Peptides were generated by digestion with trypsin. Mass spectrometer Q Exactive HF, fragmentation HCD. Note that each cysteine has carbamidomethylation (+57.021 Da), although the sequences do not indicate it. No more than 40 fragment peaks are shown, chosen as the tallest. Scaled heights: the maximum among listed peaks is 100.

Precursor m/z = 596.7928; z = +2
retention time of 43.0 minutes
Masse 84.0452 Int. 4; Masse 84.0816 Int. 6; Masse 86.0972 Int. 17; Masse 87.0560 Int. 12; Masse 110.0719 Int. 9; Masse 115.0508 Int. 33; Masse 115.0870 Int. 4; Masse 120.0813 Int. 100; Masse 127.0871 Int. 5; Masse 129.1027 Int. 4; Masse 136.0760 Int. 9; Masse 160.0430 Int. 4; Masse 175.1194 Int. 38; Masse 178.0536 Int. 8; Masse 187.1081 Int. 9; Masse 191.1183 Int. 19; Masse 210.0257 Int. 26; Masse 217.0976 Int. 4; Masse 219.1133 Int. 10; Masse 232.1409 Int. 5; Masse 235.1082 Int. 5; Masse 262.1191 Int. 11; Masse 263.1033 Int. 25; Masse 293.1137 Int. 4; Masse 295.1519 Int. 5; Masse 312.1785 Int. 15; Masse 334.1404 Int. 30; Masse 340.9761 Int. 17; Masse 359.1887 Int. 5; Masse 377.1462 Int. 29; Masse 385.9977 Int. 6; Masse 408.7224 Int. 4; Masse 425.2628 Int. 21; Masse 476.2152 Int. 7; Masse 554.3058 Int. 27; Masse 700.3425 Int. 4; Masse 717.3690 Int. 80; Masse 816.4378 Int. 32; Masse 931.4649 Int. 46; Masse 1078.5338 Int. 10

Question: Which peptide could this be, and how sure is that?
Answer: [Carbamyl]-AFDVYELHR (fairly confident)

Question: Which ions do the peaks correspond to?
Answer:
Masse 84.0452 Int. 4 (immonium E-H2O); Masse 84.0816 Int. 6 (?); Masse 86.0972 Int. 17 (immonium L/I); Masse 87.0560 Int. 12 (a1); Masse 110.0719 Int. 9 (immonium H); Masse 115.0508 Int. 33 (b1); Masse 115.0870 Int. 4 (?); Masse 120.0813 Int. 100 (immonium F); Masse 127.0871 Int. 5 (?); Masse 129.1027 Int. 4 (?); Masse 136.0760 Int. 9 (immonium Y); Masse 160.0430 Int. 4 (?); Masse 175.1194 Int. 38 (y1); Masse 178.0536 Int. 8 (?); Masse 187.1081 Int. 9 (?); Masse 191.1183 Int. 19 (?); Masse 210.0257 Int. 26 (?); Masse 217.0976 Int. 4 (?); Masse 219.1133 Int. 10 (?); Masse 232.1409 Int. 5 (?); Masse 235.1082 Int. 5 (internal-FD-CO); Masse 262.1191 Int. 11 (b2); Masse 263.1033 Int. 25 (internal-FD); Masse 293.1137 Int. 4 (internal-YE); Masse 295.1519 Int. 5 (y2-NH3); Masse 312.1785 Int. 15 (y2); Masse 334.1404 Int. 30 (?); Masse 340.9761 Int. 17 (?); Masse 359.1887 Int. 5 (y5++); Masse 377.1462 Int. 29 (b3); Masse 385.9977 Int. 6 (?); Masse 408.7224 Int. 4 (y6++); Masse 425.2628 Int. 21 (y3); Masse 476.2152 Int. 7 (b4); Masse 554.3058 Int. 27 (y4); Masse 700.3425 Int. 4 (y5-NH3); Masse 717.3690 Int. 80 (y5); Masse 816.4378 Int. 32 (y6); Masse 931.4649 Int. 46 (y7); Masse 1078.5338 Int. 10 (y8)